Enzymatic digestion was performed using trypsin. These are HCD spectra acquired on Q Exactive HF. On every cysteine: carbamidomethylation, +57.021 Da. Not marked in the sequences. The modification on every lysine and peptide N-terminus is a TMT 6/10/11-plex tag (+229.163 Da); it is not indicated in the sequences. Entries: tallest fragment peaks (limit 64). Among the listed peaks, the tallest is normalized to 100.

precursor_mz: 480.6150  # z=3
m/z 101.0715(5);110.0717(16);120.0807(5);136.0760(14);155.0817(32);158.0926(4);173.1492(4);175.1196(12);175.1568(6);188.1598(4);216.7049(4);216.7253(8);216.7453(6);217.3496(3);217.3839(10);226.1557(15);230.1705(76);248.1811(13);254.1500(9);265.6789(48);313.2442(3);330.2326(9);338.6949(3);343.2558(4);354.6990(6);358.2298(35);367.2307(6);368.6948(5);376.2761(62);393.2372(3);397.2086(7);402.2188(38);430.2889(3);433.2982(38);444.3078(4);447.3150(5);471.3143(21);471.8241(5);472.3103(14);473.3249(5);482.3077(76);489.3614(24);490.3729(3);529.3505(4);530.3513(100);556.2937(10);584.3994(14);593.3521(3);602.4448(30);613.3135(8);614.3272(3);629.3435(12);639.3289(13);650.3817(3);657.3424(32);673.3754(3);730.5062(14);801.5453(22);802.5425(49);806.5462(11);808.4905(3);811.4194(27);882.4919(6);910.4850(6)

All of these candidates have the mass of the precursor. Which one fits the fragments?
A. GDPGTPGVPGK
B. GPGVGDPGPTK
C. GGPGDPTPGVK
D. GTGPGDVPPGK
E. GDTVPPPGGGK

Candidate A. b and y ions with a match: 9 for A, 1 for B, 3 for C, 5 for D and 3 for E.

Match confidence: 0.99
Peaks accounted for:
530.3513: y3
230.1705: whole tag
376.2761: y1
265.6789: y3++
433.2982: y2
402.2188: b2
657.3424: b5
811.4194: b7
639.3289: b5-H2O
629.3435: a5
556.2937: b4
254.1500: int. PGV
882.4919: a8
910.4850: b8